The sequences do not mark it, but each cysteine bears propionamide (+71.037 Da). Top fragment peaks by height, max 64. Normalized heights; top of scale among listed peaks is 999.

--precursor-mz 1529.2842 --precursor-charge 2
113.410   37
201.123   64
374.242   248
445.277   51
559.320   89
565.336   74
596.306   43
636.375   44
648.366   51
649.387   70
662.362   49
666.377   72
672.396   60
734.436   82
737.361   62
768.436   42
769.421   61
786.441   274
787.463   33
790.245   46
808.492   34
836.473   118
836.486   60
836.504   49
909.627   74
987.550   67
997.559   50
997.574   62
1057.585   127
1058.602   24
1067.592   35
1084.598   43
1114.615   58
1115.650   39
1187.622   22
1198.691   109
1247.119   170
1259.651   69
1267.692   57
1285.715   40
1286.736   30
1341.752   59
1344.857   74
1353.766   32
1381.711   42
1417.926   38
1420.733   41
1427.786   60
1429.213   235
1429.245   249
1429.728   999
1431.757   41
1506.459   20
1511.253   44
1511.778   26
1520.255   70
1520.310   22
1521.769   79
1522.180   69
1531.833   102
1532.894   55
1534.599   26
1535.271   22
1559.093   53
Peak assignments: 374.242 -> y3; 445.277 -> y4; 559.320 -> y5; 672.396 -> y6; 786.441 -> y7; 1057.585 -> y10; 1247.119 -> y24^2; 1429.245 -> y28^2; 201.123 -> b2; 565.336 -> b6; 666.377 -> b7; 836.486 -> b9; 1084.598 -> b11; 1341.752 -> b14; 769.421 -> y7-17; 1420.733 -> y28-17^2; 648.366 -> b7-18; 808.492 -> a9; 1520.310 -> prec-18^2
Candidate peptides: {"TVPPAVTGITFLSGGQSEEEASINLNAINK": "90%"}
Formula: C133H217N35O47
Calculated mass: 3056.5666 Da
Precursor mass error: -4.2 ppm
Bond coverage: 12 of 29
From protein: Fructose-bisphosphate aldolase A (ALDOA, P04075)
Protein's organism: Homo sapiens
Neutral mass: 3056.554 Da

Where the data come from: The biological material was derived from Homo sapiens. Sample details: material: cerebral cortex; clinical group: chronic traumatic encephalopathy; extract: sarkosyl-insoluble fraction. Protein digestion was performed with trypsin. Acquired on timsTOF Pro.